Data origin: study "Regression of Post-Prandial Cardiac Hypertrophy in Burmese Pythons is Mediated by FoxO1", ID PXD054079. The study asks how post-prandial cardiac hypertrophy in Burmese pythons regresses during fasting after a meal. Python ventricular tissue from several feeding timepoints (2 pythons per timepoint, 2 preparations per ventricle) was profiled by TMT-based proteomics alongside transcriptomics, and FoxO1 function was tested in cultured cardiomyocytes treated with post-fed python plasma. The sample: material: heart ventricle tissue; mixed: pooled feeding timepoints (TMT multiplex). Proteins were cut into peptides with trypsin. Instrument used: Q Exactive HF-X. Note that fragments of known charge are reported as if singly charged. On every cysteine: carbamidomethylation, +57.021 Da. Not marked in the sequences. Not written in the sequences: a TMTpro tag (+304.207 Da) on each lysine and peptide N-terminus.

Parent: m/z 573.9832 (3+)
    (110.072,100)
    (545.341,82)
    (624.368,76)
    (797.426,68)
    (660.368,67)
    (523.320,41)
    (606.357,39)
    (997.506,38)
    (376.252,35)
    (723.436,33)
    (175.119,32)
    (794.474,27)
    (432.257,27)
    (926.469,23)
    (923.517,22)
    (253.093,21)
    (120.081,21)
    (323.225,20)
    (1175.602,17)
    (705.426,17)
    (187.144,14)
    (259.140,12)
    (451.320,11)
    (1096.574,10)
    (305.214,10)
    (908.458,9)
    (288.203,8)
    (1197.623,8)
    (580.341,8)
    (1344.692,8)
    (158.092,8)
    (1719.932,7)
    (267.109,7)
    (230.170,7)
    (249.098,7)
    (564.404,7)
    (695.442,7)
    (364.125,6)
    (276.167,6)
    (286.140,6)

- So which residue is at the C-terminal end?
  Arginine, symbol R.

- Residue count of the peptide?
  Peptide length = 13 residues.

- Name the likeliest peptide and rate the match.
  AFTVAEHDLGVTR
Est. probability: 99%

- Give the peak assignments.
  [(110.072, "imm H"), (120.081, "imm F"), (158.092, "y1-NH3"), (175.119, "y1"), (249.098, "internal-EH-H2O"), (253.093, "internal-HD"), (259.140, "y2-NH3"), (267.109, "internal-EH"), (276.167, "y2"), (286.140, "internal-DLG"), (305.214, "whole tag"), (376.252, "b1"), (432.257, "y4"), (523.320, "b2"), (545.341, "y5"), (606.357, "b3-H2O"), (624.368, "b3"), (660.368, "y6"), (695.442, "a4"), (705.426, "b4-H2O"), (723.436, "b4"), (794.474, "b5"), (797.426, "y7"), (908.458, "y8-H2O"), (923.517, "b6"), (926.469, "y8"), (997.506, "y9"), (1096.574, "y10"), (1175.602, "b8"), (1197.623, "y11"), (1344.692, "y12"), (1719.932, "p")]

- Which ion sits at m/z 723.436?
  Ion b4 is the peak at m/z 723.436: the first 4 residues (AFTV), charge 1+.